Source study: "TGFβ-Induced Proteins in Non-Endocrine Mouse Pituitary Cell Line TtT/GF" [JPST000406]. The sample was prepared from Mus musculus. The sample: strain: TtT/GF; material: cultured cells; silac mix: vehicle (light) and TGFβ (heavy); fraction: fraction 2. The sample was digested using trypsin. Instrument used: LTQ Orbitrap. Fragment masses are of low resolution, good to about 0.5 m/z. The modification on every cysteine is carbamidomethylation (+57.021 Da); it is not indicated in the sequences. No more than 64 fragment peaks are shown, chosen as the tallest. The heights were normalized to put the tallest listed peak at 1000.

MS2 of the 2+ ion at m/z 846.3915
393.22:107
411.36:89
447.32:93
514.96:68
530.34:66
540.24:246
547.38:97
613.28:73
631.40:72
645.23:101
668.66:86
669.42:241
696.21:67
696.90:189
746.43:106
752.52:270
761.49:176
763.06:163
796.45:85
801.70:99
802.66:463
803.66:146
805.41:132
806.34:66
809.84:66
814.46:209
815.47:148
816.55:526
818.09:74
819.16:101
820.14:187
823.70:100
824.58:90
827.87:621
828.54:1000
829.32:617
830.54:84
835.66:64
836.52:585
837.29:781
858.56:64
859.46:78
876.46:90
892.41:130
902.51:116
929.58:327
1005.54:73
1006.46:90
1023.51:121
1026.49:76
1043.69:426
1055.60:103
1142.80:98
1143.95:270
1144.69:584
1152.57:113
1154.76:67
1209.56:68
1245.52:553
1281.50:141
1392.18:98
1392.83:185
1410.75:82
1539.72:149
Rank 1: VAEFTTNLM[Oxidation]EEEEK[Label:13C(6)]
Conf.: 0.99
Chemical formula: C65[13C]6H112N16O29S | Precursor mass error: -1.1 ppm | Backbone bonds with an ion: 12 of 13 | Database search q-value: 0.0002 | From protein: Myosin-9 (Myh9, Q8VDD5) | Location: 1001-1014 | Organism: Mus musculus | Order not shown by the fragments: V1-A2
Fragment annotation:
411.36: y_3
540.24: y_4
669.42: y_5
816.55: y_6
929.58: y_7
1043.69: y_8
1144.69: y_9
1245.52: y_10
1392.83: y_11
696.90: y_11(2+)
761.49: y_12(2+)
447.32: b_4
876.46: b_8
1023.51: b_9
1152.57: b_10
1281.50: b_11
1410.75: b_12
1539.72: b_13
393.22: y_3-H2O
1026.49: y_8-NH3
530.34: b_5-H2O
631.40: b_6-H2O
746.43: b_7-NH3
858.56: b_8-H2O
859.46: b_8-NH3
1005.54: b_9-H2O
1006.46: b_9-NH3
837.29: prec-H2O(2+)